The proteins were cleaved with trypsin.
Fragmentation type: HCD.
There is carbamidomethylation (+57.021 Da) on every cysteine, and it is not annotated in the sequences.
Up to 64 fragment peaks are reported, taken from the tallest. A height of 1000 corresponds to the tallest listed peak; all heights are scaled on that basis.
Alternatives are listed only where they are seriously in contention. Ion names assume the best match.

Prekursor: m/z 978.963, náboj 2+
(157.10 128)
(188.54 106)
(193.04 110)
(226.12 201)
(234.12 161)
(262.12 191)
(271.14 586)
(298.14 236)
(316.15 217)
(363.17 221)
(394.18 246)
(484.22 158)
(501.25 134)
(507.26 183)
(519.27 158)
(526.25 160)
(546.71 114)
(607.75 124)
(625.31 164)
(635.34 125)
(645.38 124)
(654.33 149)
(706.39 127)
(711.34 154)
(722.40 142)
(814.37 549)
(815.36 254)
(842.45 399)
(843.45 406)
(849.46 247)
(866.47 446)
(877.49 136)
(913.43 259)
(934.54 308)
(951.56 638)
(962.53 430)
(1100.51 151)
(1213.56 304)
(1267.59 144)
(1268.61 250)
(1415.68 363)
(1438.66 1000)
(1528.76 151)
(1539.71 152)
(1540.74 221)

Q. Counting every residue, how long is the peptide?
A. The peptide is 16 residues long.

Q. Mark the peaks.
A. 394.18 is y3 +CSK, 507.26 is y4 +L, 654.33 is y5 +F, 913.43 is y7 +VC, 1213.56 is y9 +NW, 1438.66 is y11 +PQ, 1539.71 is y12 +T, 157.10 is b2 +GV, 271.14 is b3 +N, 501.25 is b5-H2O, 363.17 is int(NFT), 526.25 is int(PQNW), 625.31 is int(PQNWV)

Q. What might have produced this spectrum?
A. {"GVNFTPQNWVCFLCSK": 0.99}